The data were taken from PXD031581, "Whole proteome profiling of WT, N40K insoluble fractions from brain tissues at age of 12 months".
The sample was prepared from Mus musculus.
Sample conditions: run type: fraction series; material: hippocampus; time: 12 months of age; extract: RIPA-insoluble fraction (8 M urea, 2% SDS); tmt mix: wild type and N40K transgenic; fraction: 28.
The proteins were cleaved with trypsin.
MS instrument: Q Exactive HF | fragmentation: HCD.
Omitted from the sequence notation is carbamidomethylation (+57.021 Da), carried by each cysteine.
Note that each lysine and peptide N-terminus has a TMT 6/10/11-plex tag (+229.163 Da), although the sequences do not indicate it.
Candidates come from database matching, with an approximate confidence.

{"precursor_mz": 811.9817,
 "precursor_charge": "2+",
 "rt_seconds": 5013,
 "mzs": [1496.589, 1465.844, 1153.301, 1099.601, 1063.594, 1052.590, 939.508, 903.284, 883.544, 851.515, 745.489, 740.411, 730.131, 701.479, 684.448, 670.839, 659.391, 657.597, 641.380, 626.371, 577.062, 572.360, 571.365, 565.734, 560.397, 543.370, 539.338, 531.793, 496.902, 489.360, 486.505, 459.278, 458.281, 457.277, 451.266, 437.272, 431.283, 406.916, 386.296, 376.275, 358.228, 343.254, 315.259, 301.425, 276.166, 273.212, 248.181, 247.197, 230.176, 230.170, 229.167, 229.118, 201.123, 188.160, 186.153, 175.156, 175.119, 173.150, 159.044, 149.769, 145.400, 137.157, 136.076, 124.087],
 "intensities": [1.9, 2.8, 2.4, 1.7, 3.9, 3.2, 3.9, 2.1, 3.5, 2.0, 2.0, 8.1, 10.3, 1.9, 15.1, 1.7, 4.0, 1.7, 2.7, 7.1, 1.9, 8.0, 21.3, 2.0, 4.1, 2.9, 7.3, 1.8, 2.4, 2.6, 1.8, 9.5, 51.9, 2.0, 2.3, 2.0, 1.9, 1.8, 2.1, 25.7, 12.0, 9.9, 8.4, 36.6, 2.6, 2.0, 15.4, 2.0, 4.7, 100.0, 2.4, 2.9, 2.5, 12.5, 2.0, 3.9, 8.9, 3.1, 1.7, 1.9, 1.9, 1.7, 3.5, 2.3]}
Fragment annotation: y1 = 376.275, y2 = 539.338, y3 = 626.371, y4 = 740.411, y6 = 939.508, y7 = 1052.590, b1 = 343.254, b2 = 458.281, b3 = 571.365, b4 = 684.448, b6 = 883.544, a1 = 315.259, a3 = 543.370, Imm-Y = 136.076, tag ion = 230.170
Proposed peptides:
#1 LDLLQANSYK (prob. 99%)
Molecular formula: C68[13C]8H125N15[15N]2O21 | Monoisotopic mass: 1621.9445 Da | Matched intensity: 56% | Backbone bonds with an ion: 8 of 9